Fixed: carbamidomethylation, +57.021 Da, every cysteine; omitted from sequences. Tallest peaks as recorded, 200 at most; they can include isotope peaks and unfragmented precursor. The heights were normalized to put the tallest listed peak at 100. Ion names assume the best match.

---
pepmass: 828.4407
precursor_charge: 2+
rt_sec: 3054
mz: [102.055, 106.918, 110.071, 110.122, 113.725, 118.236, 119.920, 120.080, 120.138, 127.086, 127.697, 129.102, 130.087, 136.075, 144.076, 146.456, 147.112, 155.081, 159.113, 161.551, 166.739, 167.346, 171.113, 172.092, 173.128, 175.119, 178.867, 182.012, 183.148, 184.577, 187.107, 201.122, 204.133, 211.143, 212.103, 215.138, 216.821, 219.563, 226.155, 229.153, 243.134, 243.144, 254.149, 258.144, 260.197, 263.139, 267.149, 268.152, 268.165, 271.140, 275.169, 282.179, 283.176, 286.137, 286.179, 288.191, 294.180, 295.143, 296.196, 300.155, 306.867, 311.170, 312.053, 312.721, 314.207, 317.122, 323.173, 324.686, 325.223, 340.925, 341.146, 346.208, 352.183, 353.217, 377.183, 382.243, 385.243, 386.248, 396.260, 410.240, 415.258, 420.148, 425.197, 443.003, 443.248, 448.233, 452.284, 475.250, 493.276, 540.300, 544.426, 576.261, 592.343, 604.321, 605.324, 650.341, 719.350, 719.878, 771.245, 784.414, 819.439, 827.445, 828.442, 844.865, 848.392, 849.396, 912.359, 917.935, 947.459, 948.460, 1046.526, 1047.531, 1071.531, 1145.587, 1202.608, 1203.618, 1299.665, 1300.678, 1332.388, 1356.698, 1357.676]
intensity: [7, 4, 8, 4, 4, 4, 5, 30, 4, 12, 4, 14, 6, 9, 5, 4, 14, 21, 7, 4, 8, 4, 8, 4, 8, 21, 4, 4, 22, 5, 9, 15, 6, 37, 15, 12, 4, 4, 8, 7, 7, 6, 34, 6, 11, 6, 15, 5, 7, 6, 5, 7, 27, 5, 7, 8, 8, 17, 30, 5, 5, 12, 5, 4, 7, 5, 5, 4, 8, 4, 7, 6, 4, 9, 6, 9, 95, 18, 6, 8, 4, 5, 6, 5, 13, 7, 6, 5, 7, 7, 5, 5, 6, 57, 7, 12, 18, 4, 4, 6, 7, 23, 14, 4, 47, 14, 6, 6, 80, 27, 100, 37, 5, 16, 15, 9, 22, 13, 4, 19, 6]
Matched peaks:
| m/z | ion |
|---|---|
| 175.119 | y1 +R |
| 448.233 | y3 +CI |
| 604.321 | y5 +GV |
| 719.350 | y6 +D |
| 848.392 | y7 +E |
| 947.459 | y8 +V |
| 1046.526 | y9 +V |
| 1145.587 | y10 +V |
| 1202.608 | y11 +G |
| 1299.665 | y12 +P |
| 650.341 | y12^2+ |
| 1356.698 | y13 +G |
| 187.107 | b2 +VS |
| 282.179 | b3-18 |
| 493.276 | b6-18 |
| 592.343 | b7-18 |
| 159.113 | a2 |
| 819.439 | parent-18^2+ |
| 828.442 | parent^2+ |
| 212.103 | GPG internal |
| 254.149 | PGV internal |
| 258.144 | SLG internal |
| 268.165 | LGP internal |
| 311.170 | GPGV internal |
| 353.217 | PGVV internal |
| 452.284 | PGVVV internal |
| 102.055 | Imm-E |
| 605.324 | y5 isotope |
| 849.396 | y7 isotope |
| 948.460 | y8 isotope |
| 1047.531 | y9 isotope |
| 1203.618 | y11 isotope |
| 1300.678 | y12 isotope |
Rank 1: VSLGPGVVVEDGVCIR, probability 99%
PTMs: only the fixed ones | Calculated monoisotopic mass: 1654.8712 Da | Error: -2.7 ppm | Residues whose order the peaks leave open: V1-S2, G12-V13, C14-I15

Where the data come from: Sample origin: Homo sapiens. Recorded for this sample: clinical group: histologically normal; time: adult; material: liver; extract: basic reversed-phase peptide fractionation; method: basic reversed-phase fractionation, LTQ Orbitrap Velos; fraction: 12. MS/MS fragmentation: HCD.